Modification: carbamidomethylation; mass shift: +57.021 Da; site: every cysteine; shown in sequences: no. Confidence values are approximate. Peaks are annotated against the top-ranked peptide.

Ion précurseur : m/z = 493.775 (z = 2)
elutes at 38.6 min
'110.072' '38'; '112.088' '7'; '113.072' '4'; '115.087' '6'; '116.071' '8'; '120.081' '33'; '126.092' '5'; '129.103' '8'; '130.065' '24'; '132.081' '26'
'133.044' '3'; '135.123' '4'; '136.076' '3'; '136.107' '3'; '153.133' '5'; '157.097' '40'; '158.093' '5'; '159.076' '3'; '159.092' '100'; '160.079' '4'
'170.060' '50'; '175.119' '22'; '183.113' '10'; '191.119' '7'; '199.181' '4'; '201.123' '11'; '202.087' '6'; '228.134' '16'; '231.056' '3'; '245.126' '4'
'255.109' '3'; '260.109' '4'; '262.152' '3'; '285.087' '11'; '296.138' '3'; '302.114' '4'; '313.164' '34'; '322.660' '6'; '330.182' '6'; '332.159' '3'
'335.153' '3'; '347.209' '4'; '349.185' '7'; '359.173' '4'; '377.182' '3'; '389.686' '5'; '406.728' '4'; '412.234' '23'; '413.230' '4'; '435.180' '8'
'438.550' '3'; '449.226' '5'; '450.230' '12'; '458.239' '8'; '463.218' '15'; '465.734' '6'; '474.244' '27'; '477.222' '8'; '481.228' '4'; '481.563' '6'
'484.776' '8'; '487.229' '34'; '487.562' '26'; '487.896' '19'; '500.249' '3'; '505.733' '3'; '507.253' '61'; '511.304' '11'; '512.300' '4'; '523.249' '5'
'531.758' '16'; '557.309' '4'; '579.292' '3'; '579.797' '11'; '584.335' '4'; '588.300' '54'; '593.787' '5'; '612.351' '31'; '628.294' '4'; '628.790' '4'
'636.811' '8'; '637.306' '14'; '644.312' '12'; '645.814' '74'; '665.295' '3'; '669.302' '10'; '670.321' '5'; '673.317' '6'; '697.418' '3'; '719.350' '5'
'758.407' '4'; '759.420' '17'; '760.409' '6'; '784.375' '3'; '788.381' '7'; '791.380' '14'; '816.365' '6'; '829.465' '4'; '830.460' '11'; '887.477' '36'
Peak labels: 120.08 immonium F, 129.10 a2, 133.04 immonium C(cam), 135.12 y1-H2O, 136.11 y1-NH3, 153.13 y1, 157.10 b2, 228.13 b3, 296.14 y2-NH3, 313.16 y2, 359.17 int. VVC, 377.18 int. GAFT, 406.73 y7-H2O++, 412.23 y3, 458.24 b5-H2O, 484.78 precursor-H2O++, 511.30 y4, 557.31 b6-H2O, 612.35 y5, 759.42 y6, 830.46 y7, 887.48 y8
Interpretation: VGAFTVVCK[Label:13C(6)]
Confidence: almost certain
Not ruled out: -
PTMs: a heavy SILAC label on K9 | Monoisotopic mass: 985.5362 Da | Protein's organism: Mus musculus | Neutral mass: 985.535 Da

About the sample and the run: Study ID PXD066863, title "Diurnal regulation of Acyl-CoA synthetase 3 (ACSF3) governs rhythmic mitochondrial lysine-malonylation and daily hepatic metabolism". Sample source (organism): Mus musculus. Protein cleavage by trypsin. Note that the data were acquired on Orbitrap Exploris 480 with HCD fragmentation.